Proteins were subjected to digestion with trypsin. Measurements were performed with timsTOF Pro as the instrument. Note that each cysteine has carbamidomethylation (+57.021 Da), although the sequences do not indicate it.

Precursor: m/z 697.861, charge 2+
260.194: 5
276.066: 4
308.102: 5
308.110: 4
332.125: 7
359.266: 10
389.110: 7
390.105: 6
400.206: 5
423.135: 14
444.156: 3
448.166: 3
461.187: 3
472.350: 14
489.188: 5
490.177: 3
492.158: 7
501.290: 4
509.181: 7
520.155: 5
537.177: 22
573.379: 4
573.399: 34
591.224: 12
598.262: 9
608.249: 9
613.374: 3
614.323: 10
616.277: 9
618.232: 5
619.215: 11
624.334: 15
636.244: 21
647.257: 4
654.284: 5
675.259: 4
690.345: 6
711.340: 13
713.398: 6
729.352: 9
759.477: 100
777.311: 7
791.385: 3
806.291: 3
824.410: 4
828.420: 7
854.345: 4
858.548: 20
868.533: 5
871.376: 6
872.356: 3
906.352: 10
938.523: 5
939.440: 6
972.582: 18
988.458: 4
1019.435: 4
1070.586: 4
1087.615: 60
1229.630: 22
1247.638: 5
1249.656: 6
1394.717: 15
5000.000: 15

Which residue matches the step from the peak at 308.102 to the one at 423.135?
The distance between the peaks is 115.033, which fits the residue mass of aspartate (D), 115.027.

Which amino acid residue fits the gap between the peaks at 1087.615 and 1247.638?
Gap of 160.023 observed, consistent with residue mass 160.031 for cysteine (C) with carbamidomethylation.

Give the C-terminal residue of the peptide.
Lysine (K)

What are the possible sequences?
#1 FCDNVWTLVLK - 99%

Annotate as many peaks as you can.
{"260.194": "y2", "276.066": "CD internal", "308.102": "b2", "359.266": "y3", "390.105": "CDN internal", "423.135": "b3", "472.350": "y4", "509.181": "a4", "520.155": "b4-NH3", "537.177": "b4", "573.399": "y5", "608.249": "a5", "618.232": "b5-H2O", "619.215": "b5-NH3", "624.334": "y10++", "636.244": "b5", "759.477": "y6", "858.548": "y7", "906.352": "b7-NH3", "972.582": "y8", "1019.435": "b8-NH3", "1070.586": "y9-NH3", "1087.615": "y9", "1229.630": "y10-H2O", "1247.638": "y10", "1394.717": "p"}

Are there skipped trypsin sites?
No missed cleavages.

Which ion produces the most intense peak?
m/z 759.477 is identified as y6, representing the last 6 residues (WTLVLK), charge 1+.

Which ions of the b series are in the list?
b2, b3, b4 and b5.

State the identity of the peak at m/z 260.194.
What appears at m/z 260.194 is y2, namely the last 2 residues (LK), charge 1+.